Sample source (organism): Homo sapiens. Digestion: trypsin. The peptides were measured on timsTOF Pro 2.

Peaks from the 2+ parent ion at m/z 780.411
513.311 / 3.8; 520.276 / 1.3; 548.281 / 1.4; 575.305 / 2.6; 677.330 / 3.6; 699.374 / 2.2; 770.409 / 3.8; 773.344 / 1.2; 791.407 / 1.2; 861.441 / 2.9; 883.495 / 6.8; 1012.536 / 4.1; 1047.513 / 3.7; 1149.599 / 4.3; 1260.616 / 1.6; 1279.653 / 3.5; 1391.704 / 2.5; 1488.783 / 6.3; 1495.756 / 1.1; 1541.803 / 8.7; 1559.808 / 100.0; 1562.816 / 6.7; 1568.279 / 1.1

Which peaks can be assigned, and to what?
y(4) at 513.311, y(6) at 699.374, y(7) at 770.409, y(8) at 883.495, y(9) at 1012.536, y(10) at 1149.599, y(10)++ at 575.305, y(12) at 1391.704, y(13) at 1488.783, b(5) at 548.281, b(6) at 677.330, b(8) at 861.441, b(10) at 1047.513, y(11)-H2O at 1260.616, prec at 1559.808

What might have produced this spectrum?
APLEHELAGEPQLR - very strong

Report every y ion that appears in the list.
y4, y6, y7, y8, y9, y10, y12 and y13.

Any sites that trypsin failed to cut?
No missed sites.